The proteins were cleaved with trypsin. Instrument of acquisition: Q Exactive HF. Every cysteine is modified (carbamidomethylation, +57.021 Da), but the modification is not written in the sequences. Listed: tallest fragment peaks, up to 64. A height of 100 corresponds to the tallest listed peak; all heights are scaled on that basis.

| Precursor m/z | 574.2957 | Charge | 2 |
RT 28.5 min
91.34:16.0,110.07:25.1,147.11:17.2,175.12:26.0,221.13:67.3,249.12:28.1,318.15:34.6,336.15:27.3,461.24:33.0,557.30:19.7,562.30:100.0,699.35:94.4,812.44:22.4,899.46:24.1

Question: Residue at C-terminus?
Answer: R = arginine.

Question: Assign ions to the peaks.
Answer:
- y1 +R, 175.12
- y5, 461.24
- y6 +T, 562.30
- y7 +H, 699.35
- y8 +I, 812.44
- y9 +S, 899.46
- b2 +TF, 249.12
- b3 +S, 336.15
- b3-H2O, 318.15
- a2, 221.13
- H immonium, 110.07

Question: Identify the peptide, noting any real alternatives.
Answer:
#1 TFSIHTSGAAR, 99%

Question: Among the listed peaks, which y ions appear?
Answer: y1, y5, y6, y7, y8 and y9.

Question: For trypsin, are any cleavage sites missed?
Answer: No missed cleavages.

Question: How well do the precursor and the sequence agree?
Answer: With a calculated m/z of 574.2964, the error comes to -1.2 ppm.

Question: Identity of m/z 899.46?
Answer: m/z 899.46 is identified as y9, representing the last 9 residues (SIHTSGAAR), charge 1+.